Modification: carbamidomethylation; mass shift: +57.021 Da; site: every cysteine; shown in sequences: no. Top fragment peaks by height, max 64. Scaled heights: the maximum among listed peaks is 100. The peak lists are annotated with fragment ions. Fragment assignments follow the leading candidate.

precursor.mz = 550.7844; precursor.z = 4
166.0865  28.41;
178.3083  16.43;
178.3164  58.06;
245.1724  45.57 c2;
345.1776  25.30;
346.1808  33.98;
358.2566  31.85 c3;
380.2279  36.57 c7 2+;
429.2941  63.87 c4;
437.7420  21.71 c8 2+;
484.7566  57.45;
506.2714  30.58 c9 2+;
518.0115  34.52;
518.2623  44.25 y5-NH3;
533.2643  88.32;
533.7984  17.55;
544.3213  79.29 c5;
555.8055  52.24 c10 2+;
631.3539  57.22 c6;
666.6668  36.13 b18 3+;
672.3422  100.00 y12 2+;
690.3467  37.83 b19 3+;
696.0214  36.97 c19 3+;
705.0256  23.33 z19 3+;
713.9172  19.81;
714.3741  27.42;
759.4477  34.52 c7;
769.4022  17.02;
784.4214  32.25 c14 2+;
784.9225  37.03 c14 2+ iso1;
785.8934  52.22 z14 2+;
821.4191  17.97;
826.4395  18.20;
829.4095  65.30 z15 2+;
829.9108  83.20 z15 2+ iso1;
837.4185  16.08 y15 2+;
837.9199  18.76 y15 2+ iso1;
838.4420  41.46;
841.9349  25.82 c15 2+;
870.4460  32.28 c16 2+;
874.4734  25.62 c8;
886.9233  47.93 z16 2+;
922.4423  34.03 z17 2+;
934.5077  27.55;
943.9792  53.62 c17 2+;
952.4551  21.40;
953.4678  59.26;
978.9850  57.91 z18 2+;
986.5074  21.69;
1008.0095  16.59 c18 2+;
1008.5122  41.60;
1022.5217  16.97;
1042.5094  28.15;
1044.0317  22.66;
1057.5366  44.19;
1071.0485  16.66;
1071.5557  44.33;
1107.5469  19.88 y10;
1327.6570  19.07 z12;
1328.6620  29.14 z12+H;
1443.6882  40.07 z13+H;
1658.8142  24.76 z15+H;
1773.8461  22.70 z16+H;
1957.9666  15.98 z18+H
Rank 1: ARIADSKDHVFPVNDGFQAL
Certainty: firm
Next best: nothing close
Elemental formula: C98H150N28O30
Precursor error: +0.6 ppm
Share of listed intensity explained: 64%
Backbone bonds with an ion: 16 of 19
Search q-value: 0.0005
Protein match: Anthrax toxin receptor 1 (ANTXR1, Q9H6X2)
Stretches of unproven order: F11-N14

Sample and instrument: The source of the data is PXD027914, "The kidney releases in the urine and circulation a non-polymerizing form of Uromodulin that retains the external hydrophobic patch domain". Taxon: Homo sapiens. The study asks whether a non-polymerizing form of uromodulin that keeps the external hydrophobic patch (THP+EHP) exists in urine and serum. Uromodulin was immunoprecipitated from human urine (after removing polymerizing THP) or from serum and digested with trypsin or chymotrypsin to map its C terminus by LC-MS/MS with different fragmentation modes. Experimental condition: method: Orbitrap Fusion Lumos, chymotrypsin digest, EThcD. Proteolysis: chymotrypsin. Note that fragmentation was by EThcD.